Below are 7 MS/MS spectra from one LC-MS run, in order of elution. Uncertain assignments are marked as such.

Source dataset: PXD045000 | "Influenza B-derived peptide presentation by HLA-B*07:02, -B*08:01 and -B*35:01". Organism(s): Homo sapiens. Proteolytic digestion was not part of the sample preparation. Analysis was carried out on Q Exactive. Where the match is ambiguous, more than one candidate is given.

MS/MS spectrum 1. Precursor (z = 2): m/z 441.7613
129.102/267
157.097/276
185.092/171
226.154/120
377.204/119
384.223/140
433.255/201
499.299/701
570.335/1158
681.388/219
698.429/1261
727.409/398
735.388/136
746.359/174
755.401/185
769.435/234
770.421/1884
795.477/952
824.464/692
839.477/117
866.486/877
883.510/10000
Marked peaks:
* 499.299 = y5
* 570.335 = y6 +A
* 698.429 = y7 +K
* 795.477 = y8 +P
* 185.092 = b2 +SP
* 384.223 = b4 +KA
* 157.097 = a2
ID: SPKAPRGGL
Confidence: low, 55%
Also possible: SPKARNPL (very low, 30%); SPKAQRPV (very low, 10%)
More than one sequence is compatible with the scan.

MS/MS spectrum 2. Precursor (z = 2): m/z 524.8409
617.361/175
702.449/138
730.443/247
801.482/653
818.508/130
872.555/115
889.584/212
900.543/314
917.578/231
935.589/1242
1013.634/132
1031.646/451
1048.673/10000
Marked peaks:
* 818.508 = b7
* 917.578 = b8 +V
* 617.361 = b5-NH3
* 730.443 = b6-NH3
* 801.482 = b7-NH3
* 900.543 = b8-NH3
* 889.584 = a8
* 1048.673 = precursor
ID: ALRRHIAVL
Confidence: moderate, 80%
Also possible: another sequence or form (very low, 20%)

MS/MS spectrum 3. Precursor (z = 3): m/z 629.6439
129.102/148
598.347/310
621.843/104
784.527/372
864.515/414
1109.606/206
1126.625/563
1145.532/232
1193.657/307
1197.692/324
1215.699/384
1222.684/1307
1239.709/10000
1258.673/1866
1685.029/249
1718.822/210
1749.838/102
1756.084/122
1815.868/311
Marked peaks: -
ID: no reliable match

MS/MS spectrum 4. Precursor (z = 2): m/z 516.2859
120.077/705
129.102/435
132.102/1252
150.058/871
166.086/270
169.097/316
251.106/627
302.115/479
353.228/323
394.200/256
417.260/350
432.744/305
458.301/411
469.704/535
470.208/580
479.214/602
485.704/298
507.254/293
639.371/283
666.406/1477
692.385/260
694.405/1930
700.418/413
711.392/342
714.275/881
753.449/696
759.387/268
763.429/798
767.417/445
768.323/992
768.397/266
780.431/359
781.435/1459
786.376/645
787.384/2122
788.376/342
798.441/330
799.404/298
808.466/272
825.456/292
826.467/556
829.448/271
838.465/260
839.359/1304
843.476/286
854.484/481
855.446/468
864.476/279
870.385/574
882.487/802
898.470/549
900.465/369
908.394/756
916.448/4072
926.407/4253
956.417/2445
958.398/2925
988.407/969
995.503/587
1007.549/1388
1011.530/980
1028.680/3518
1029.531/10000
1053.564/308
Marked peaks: -
ID: no reliable match

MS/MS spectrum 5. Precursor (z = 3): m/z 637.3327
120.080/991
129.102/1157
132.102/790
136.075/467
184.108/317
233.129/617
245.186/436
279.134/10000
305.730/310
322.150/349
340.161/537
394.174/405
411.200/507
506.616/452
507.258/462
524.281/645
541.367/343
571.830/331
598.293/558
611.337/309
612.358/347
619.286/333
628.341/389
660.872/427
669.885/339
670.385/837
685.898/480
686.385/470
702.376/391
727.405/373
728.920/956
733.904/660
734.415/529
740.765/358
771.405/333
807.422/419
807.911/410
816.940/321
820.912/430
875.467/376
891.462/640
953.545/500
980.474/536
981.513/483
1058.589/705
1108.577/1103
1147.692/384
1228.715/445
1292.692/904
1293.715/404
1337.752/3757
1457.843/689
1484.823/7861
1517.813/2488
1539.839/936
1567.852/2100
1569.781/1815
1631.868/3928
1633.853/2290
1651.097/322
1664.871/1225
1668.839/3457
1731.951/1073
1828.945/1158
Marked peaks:
* 279.134 = y2 +PY
* 340.161 = b3 +NPQ
* 411.200 = b4 +A
* 524.281 = b5 +L
* 1337.752 = b12
* 1484.823 = b13 +F
* 1631.868 = b14 +M[Oxidation]
* 1731.951 = y15-CH4SO
* 322.150 = b3-H2O
* 394.174 = b4-NH3
* 507.258 = b5-NH3
* 734.415 = b7-NH3
* 660.872 = b12-NH3++
* 733.904 = b13-H2O++
* 1567.852 = b14-CH4SO
* 807.422 = b14-H2O++
* 807.911 = b14-NH3++
* 184.108 = a2
* 120.080 = imm(F)
* 136.075 = imm(Y)
ID: NPQALKVLRTSEFM[Oxidation]PY
Confidence: high, 90%

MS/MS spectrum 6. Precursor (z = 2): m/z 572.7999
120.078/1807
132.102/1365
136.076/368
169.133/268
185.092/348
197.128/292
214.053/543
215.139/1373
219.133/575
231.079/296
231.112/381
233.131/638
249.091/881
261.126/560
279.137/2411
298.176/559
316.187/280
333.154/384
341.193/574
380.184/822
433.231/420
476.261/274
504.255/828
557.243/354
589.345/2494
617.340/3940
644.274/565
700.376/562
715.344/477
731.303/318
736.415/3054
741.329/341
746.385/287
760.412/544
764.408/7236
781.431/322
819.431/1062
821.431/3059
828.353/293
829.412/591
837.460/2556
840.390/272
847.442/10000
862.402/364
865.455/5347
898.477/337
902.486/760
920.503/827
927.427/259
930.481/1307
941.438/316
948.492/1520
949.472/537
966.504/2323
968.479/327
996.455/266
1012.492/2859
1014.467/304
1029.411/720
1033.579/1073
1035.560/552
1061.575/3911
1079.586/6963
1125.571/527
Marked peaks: -
ID: unidentified
Seems to contain ions of: SPRYIFTM[Oxidation]L (2+, m/z 572.30): y1 132.102, b2 185.092, y2 279.137, b3 341.193, y3 380.184, b4 504.255, b5 617.340, b6 764.408, b7 865.455, b8 1012.492

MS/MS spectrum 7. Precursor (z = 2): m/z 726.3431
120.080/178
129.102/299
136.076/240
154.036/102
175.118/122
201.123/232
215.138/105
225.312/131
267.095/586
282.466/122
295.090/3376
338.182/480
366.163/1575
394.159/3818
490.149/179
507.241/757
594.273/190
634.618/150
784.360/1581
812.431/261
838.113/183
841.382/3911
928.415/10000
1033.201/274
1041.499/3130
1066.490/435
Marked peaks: -
ID: unknown